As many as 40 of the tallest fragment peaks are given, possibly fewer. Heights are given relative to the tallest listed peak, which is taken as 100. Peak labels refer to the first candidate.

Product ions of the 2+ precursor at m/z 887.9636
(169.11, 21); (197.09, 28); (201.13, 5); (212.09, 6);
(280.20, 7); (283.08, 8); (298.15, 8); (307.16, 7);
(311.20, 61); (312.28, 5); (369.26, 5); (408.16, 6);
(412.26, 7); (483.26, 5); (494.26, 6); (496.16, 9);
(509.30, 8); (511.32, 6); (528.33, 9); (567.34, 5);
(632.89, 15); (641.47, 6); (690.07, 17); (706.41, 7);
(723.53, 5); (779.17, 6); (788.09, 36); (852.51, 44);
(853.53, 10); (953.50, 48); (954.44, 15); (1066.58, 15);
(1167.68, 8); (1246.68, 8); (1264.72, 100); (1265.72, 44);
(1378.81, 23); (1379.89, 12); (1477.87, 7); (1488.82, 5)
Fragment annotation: 496.16: y4; 567.34: y5 +A; 852.51: y8 +PST; 953.50: y9 +T; 1066.58: y10 +I; 1167.68: y11 +T; 1264.72: y12 +P; 632.89: y12(2+); 1378.81: y13 +N; 690.07: y13(2+); 1477.87: y14 +V; 788.09: y15(2+) +P; 201.13: b2 +VT; 298.15: b3 +P; 511.32: b5 +VN; 1246.68: y12-H2O; 779.17: y15-H2O(2+); 280.20: b3-H2O; 494.26: b5-NH3; 369.26: a4; 483.26: a5; 853.53: y8 13C; 954.44: y9 13C; 1265.72: y12 13C; 1379.89: y13 13C
Proposed peptide: VTPVNPTITPSTASFDK [almost certain, 99%]
Elemental formula: C79H127N19O27
Protein's organism: Ruminiclostridium cellulolyticum
Order not shown by the fragments: V1-T2, P10-T12, S14-K17

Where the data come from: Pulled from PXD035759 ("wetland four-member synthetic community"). Sample conditions: organism: Ruminiclostridium cellulolyticum + Desulfovibrio vulgaris + Methanospirillum hungatei + Methanosaeta concilii; strain: H10 + Hildenborough + JF-1 + GP6; material: cells (quad-culture cell pellet); medium: modified VM medium with 10 g/L cellulose. Peptides were produced with trypsin as the protease. Acquired on LTQ Orbitrap Elite with HCD. MS2 resolution: low (0.5 m/z tolerance).